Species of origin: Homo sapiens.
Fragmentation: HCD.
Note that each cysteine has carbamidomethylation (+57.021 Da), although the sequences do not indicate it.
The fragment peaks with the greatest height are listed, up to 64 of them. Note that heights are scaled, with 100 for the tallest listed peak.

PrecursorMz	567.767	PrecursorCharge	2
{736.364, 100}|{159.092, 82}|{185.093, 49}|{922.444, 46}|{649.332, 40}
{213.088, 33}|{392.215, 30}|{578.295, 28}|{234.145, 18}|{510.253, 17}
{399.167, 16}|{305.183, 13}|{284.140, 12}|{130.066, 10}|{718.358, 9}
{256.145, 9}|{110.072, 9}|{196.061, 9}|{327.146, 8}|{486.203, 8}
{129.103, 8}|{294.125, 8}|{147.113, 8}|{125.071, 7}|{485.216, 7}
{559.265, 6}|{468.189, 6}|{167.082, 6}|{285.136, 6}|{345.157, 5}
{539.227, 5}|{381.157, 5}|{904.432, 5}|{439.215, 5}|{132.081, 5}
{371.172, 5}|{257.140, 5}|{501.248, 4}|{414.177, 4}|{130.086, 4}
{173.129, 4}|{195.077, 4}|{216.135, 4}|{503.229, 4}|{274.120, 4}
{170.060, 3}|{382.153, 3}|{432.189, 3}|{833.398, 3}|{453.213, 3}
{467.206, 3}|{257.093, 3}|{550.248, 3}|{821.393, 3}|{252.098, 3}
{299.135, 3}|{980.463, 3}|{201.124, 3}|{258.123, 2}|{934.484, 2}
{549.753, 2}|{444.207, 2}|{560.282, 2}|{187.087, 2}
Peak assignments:
129.103	y1-18
130.086	y1-17
147.113	y1
159.092	W immonium
185.093	a2
195.077	b2-18
213.088	b2
216.135	y2-18
234.145	y2
256.145	PW-28 internal
258.123	AW internal
274.120	WS internal
284.140	PW internal
305.183	y3
327.146	WSA-18 internal
345.157	WSA internal
371.172	a3
381.157	b3-18
392.215	y4
399.167	b3
432.189	SAWS internal
453.213	y8-17^2+
468.189	b4-18
486.203	b4
501.248	y9-18^2+
510.253	y9^2+
539.227	b5-18
560.282	y5-18
578.295	y5
649.332	y6
718.358	y7-18
736.364	y7
904.432	y8-18
922.444	y8
First choice: DPWSAWSASK [high, 99%]
Modified residues: none | Formula: C52H71N13O16 | Theoretical neutral mass: 1133.5142 Da | Share of listed intensity explained: 82% | Taxon: Homo sapiens | Observed mass: 1133.519 Da